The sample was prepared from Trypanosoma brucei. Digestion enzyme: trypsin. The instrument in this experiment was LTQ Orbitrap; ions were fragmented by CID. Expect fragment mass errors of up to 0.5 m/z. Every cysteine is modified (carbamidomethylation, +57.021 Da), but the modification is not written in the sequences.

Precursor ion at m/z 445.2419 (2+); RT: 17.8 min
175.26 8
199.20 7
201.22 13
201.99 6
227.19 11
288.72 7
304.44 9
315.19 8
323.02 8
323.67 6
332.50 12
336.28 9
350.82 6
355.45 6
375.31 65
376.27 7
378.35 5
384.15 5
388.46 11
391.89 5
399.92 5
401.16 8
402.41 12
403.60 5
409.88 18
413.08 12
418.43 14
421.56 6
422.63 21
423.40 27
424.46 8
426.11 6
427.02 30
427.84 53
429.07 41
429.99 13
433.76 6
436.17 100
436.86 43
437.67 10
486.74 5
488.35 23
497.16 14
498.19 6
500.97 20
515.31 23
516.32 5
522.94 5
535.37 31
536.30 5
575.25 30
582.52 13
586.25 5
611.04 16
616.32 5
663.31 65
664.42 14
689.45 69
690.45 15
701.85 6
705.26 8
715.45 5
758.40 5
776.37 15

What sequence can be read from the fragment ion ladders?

The precursor ion at m/z 445.2419 carries charge 2+, so its neutral mass is 888.469 Da.

y ladder as read from the C-terminus, with water plus a proton (19.018) as the base:
y1 175.26: +156.24 = R
y3 375.31: +200.05 = a gap (could be A + E, or L/I + S, or T + V, in either order)
y4 488.35: +113.04 = L/I
y5 575.25: +86.90 = S
y6 689.45: +114.20 = N
y7 776.37: +86.92 = S
Gap between the last y ion and the whole peptide (MH+): 113.11 = L/I

Here is the b series, read from the N-terminus and starting from a proton (1.007):
b2 201.22: +200.21 = a gap (could be A + E, or L/I + S, or T + V, in either order)
b3 315.19: +113.97 = N
b4 402.41: +87.22 = S
b5 515.31: +112.90 = L/I
b6 586.25: +70.94 = A
b7 715.45: +129.20 = E
The gap from the last b ion to the whole peptide (MH+, less water) is 156.02, which corresponds to R

The peptide LSNSLAER is the match, with a theoretical mass of 888.466 Da. Caveat: nothing in these steps tells L from I.

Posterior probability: 0.99
Identified fragments: 175.26 y_1, 201.22 b_2, 315.19 b_3, 375.31 y_3, 376.27 y_3 isotope, 384.15 b_4-H2O, 402.41 b_4, 436.17 precursor-H2O++, 488.35 y_4, 515.31 b_5, 516.32 b_5 isotope, 575.25 y_5, 586.25 b_6, 689.45 y_6, 690.45 y_6 isotope, 715.45 b_7, 758.40 y_7-H2O, 776.37 y_7